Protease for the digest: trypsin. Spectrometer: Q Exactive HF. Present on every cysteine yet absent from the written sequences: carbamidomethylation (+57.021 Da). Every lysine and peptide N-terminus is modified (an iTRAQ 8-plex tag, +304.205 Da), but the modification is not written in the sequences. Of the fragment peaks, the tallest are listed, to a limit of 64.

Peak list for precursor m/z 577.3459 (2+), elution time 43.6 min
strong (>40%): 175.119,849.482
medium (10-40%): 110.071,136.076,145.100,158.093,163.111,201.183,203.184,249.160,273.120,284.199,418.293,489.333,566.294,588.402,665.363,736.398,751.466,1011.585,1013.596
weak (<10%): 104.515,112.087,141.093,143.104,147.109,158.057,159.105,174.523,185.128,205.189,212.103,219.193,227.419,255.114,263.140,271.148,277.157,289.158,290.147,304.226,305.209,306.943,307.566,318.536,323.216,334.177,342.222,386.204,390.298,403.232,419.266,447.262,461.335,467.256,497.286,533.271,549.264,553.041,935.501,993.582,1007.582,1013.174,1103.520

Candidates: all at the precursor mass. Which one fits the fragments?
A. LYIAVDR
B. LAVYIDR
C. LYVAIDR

Answer B: LAVYIDR.

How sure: secure
Interpreted peaks: 175.119 y1 +R; 290.147 y2 +D; 403.232 y3 +I; 566.294 y4 +Y; 665.363 y5 +V; 736.398 y6 +A; 418.293 b1 +L; 489.333 b2 +A; 588.402 b3 +V; 751.466 b4 +Y; 158.093 y1-NH3; 273.120 y2-NH3; 386.204 y3-NH3; 549.264 y4-NH3; 390.298 a1; 461.335 a2; 249.160 int YI-CO; 263.140 int VY; 277.157 int YI; 334.177 int AVY; 447.262 int AVYI; 112.087 Imm-R-NH3; 136.076 Imm-Y